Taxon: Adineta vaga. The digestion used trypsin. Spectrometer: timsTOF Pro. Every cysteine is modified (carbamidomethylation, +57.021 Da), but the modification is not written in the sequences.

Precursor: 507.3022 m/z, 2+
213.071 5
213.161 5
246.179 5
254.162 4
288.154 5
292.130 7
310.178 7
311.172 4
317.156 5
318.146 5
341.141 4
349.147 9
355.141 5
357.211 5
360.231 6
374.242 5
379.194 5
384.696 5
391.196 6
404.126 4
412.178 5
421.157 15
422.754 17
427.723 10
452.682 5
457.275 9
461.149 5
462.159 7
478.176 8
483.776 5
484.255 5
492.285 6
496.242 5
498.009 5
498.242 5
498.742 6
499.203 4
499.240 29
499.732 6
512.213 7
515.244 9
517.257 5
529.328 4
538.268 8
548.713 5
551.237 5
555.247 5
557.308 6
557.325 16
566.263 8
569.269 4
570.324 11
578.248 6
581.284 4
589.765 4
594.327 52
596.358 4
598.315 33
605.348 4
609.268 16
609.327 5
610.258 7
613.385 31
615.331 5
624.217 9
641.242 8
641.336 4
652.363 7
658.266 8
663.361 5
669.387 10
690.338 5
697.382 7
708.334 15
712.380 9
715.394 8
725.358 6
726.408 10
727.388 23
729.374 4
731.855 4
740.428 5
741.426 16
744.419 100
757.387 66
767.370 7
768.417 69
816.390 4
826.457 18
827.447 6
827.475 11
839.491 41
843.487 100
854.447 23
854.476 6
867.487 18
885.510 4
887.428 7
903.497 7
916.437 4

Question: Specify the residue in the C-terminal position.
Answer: Lysine, symbol K.

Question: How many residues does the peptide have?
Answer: Residue count: 9.

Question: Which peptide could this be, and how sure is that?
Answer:
- GLVMRPNVK	99%

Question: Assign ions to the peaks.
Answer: 246.18 [y2], 360.23 [y3], 457.28 [y4], 613.39 [y5], 744.42 [y6], 843.49 [y7], 557.33 [b5], 768.42 [b7], 867.49 [b8], 596.36 [y5-NH3], 727.39 [y6-NH3], 826.46 [y7-NH3], 529.33 [a5], 740.43 [a7], 839.49 [a8], 311.17 [int PNV]